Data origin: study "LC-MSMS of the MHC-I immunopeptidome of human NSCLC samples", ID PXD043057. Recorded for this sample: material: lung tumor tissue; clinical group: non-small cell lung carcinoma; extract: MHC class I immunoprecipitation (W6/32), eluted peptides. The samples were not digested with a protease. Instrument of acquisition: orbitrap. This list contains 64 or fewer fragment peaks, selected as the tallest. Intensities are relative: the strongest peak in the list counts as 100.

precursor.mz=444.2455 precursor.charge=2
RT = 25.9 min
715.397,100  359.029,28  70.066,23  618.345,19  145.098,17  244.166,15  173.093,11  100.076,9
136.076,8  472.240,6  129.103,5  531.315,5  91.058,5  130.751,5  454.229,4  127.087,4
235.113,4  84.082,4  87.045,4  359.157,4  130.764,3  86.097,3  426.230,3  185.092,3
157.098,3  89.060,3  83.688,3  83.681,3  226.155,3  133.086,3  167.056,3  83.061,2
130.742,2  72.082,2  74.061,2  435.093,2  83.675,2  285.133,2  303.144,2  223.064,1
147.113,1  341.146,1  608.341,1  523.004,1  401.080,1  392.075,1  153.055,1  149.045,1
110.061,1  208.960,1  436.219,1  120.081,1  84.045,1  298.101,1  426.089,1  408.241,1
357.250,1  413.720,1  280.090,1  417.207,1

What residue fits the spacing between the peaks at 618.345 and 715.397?
Gap 97.052: proline (P), residue mass 97.053.

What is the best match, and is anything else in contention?
ATPSSSLPK
Certainty: 99%

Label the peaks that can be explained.
y1 = 147.113 | y2 = 244.166 | y3 = 357.250 | y5 = 531.315 | y6 = 618.345 | y7 = 715.397 | b2 = 173.093 | y1-H2O = 129.103 | y2-H2O = 226.155 | a2 = 145.098 | int(PS-CO) = 157.098 | int(PS) = 185.092 | int(PSSS) = 359.157 | int(PSSSL) = 472.240 | P immonium = 70.066 | T immonium = 74.061 | K-NH3 immonium = 84.082 | L/I immonium = 86.097

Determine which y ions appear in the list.
y1, y2, y3, y5, y6 and y7.

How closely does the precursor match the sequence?
Theoretical m/z = 444.2453, thus error = +0.5 ppm.